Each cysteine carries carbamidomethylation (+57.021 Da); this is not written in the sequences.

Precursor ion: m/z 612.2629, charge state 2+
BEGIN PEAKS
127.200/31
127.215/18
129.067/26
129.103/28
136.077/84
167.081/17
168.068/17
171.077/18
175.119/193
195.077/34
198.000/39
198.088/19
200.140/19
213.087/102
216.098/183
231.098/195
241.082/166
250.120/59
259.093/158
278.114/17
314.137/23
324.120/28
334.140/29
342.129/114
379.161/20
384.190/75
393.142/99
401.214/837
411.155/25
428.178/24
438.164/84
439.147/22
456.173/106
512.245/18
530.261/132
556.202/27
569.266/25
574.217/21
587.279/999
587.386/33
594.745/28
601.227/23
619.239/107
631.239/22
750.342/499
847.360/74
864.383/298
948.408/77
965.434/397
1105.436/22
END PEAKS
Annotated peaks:
  175.119 y1 +R
  401.214 y3 +PE
  530.261 y4 +E
  587.279 y5 +G
  750.342 y6 +Y
  864.383 y7 +N
  965.434 y8 +T
  259.093 b2 +EE
  384.190 y3-NH3
  512.245 y4-H2O
  569.266 y5-H2O
  847.360 y7-NH3
  948.408 y8-NH3
  241.082 b2-H2O
  342.129 b3-H2O
  456.173 b4-H2O
  619.239 b5-H2O
  231.098 a2
  198.088 internal TN-H2O
  216.098 internal TN
  250.120 internal NY-CO
  278.114 internal NY
  379.161 internal TNY
  136.077 Y immonium
Candidate: EETNYGEPER - almost certain, 99%
Mods: none; Theoretical neutral mass: 1222.5102 Da; Matched intensity: 85%; Organism: Stylophora pistillata; Order not fixed by the main ion series: P8-E9

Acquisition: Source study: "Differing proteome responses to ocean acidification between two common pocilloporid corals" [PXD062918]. The sample originates from Stylophora pistillata. Tissue lysed in 5% SDS buffer with grinding and sonication, reduced (DTT), alkylated (IAA), ethanol-precipitated, digested with trypsin, C18 SPE desalted; label-free LC-MS/MS on Q Exactive HF (P. damicornis) and Orbitrap Fusion Lumos. Sample conditions: material: whole body tissue; treatment: seawater pCO2 ~480 ppm (control); time: 62 days; medium: seawater at 28 C; method: Q Exactive HF, label-free. The digest was prepared with trypsin. Peptide fragmentation: HCD.